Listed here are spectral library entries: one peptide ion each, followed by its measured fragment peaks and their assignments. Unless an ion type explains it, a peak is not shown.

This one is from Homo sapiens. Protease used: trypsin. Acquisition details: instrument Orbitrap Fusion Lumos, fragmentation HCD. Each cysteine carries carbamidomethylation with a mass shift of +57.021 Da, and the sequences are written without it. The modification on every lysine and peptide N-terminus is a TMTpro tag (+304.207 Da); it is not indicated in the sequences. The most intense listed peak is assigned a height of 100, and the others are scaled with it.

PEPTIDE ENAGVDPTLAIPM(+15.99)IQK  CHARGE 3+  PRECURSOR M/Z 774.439
171.113 7 PT-CO internal
181.097 21 PT-H2O internal
199.108 7 PT internal
245.096 24 PM(+15.99) internal
294.181 7 PTL-H2O internal
296.124 23 DPT-H2O internal
312.192 4 PTL internal
314.135 7 DPT internal
358.180 6 IPM(+15.99) internal
383.229 7 PTLA internal
434.257 4 b1+
436.780 20 y5-CH4SO++
451.321 27 y1+
468.780 34 y5++
548.301 6 b2+
562.353 5 y2-NH3+
579.379 25 y2+
619.338 11 b3+
676.359 17 b4+
692.463 20 y3+
872.553 63 y5-CH4SO+
890.454 100 b6+
936.551 48 y5+
1070.543 19 b8-H2O+
1088.553 15 b8+
1201.636 8 b9+
1272.675 17 b10+
1385.759 7 b11+
1386.760 9 b11+ isotope
Conf.: 0.99